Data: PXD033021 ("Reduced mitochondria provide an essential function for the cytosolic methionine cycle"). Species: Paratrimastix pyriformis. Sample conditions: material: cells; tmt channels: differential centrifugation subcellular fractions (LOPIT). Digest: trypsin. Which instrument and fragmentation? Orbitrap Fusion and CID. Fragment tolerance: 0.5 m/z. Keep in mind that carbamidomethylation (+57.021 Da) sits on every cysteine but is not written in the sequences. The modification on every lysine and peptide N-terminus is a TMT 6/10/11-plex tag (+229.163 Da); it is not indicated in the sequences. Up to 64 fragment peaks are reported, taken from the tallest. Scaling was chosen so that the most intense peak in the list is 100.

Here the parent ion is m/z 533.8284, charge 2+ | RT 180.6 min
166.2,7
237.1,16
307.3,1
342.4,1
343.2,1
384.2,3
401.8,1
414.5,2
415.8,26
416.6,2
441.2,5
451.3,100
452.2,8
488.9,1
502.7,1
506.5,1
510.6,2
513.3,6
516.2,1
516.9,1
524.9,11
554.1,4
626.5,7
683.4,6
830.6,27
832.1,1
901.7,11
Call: IAVLGFAF, probability 0.99
Molecular formula: C51[13C]4H84N9[15N]O11
Theoretical neutral mass: 1065.6426 Da
Matched intensity: 40%
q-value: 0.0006
Species: Paratrimastix pyriformis
Precursor neutral mass: 1065.642 Da
Peptide ends: one end was not made by the enzyme
Order taken from the database: I1-V3
Marked peaks: 166.2 is y1; 237.1 is y2; 384.2 is y3; 441.2 is y4; 554.1 is y5; 513.3 is b3; 626.5 is b4; 683.4 is b5; 830.6 is b6; 901.7 is b7; 524.9 is precursor-18^2+